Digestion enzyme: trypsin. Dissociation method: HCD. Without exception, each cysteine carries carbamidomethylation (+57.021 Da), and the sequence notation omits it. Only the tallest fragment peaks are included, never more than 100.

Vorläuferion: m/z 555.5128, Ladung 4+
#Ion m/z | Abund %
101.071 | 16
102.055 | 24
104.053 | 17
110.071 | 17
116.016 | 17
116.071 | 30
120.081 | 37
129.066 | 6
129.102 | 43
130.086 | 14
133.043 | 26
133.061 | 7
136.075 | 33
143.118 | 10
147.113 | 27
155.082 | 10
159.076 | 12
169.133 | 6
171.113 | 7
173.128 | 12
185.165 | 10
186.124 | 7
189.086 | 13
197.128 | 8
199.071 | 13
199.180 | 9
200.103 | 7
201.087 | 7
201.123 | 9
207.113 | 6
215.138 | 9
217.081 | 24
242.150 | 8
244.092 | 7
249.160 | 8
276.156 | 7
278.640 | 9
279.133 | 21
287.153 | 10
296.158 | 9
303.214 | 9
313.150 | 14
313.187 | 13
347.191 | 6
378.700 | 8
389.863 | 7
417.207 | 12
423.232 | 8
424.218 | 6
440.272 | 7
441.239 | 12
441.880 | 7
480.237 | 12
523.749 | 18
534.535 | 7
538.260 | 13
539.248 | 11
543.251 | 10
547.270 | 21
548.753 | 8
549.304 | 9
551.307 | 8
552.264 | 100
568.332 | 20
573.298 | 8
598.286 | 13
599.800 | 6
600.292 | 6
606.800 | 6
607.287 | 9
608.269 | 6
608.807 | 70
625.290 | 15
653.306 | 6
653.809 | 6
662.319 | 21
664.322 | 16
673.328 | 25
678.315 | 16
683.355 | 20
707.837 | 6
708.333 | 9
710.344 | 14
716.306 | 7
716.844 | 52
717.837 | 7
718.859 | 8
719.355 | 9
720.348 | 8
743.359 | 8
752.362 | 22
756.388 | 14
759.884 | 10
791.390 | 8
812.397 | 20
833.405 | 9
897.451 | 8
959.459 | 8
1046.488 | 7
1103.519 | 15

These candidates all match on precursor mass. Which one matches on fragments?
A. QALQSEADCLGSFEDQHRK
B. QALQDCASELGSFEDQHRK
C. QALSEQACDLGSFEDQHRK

Pick B, QALQDCASELGSFEDQHRK.

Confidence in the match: 0.90
Fragment ions:
m/z 101.071: a1
m/z 102.055: imm E
m/z 110.071: imm H
m/z 120.081: imm F
m/z 129.102: y1-H2O
m/z 130.086: y1-NH3
m/z 133.043: imm C(cam)
m/z 143.118: internal-LG-CO
m/z 147.113: y1
m/z 159.076: internal-AS
m/z 171.113: internal-LG
m/z 189.086: internal-SE-CO
m/z 199.071: internal-SE-H2O
m/z 200.103: b2
m/z 217.081: internal-SE
m/z 242.150: internal-LQ
m/z 244.092: internal-QD
m/z 276.156: y4-NH3++
m/z 296.158: b3-NH3
m/z 303.214: y2
m/z 313.187: b3
m/z 423.232: b4-H2O
m/z 424.218: b4-NH3
m/z 440.272: y3
m/z 441.239: b4
m/z 480.237: y7++
m/z 523.749: y8++
m/z 538.260: b5-H2O
m/z 539.248: b5-NH3
m/z 551.307: y4-NH3
m/z 552.264: y9++
m/z 568.332: y4
m/z 599.800: y10-H2O++
m/z 600.292: y10-NH3++
m/z 608.807: y10++
m/z 664.322: y11-H2O++
m/z 673.328: y11++
m/z 683.355: y5
m/z 707.837: y12-H2O++
m/z 708.333: y12-NH3++
m/z 716.306: b6
m/z 716.844: y12++
m/z 743.359: y13-H2O++
m/z 752.362: y13++
m/z 812.397: y6
m/z 959.459: y7
m/z 1046.488: y8
m/z 1103.519: y9